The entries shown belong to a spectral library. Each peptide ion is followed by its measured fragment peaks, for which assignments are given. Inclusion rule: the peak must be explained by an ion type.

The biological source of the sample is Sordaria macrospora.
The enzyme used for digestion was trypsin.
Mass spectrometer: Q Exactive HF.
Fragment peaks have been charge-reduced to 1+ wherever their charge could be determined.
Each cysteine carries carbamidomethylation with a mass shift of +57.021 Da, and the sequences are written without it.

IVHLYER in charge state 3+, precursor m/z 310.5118
MZ=72.081|INT=10[imm V] MZ=84.045|INT=1[imm E-H2O] MZ=86.097|INT=95[imm L/I]
MZ=110.072|INT=28[imm H] MZ=112.087|INT=1[imm R-NH3] MZ=136.076|INT=7[imm Y]
MZ=158.093|INT=1[y(1)-NH3+] MZ=175.119|INT=21[y(1)+] MZ=185.165|INT=1[a(2)+]
MZ=209.140|INT=10[internal-VH-CO] MZ=223.156|INT=8[internal-HL-CO] MZ=237.135|INT=38[internal-VH]
MZ=251.152|INT=8[internal-HL] MZ=287.135|INT=4[y(2)-NH3+] MZ=304.160|INT=5[y(2)+]
MZ=350.220|INT=9[b(3)+] MZ=450.198|INT=1[y(3)-NH3+] MZ=467.226|INT=31[y(3)+]
MZ=563.283|INT=1[y(4)-NH3+] MZ=580.310|INT=67[y(4)+] MZ=717.369|INT=100[y(5)+]
MZ=816.438|INT=15[y(6)+]
Posterior probability: 99%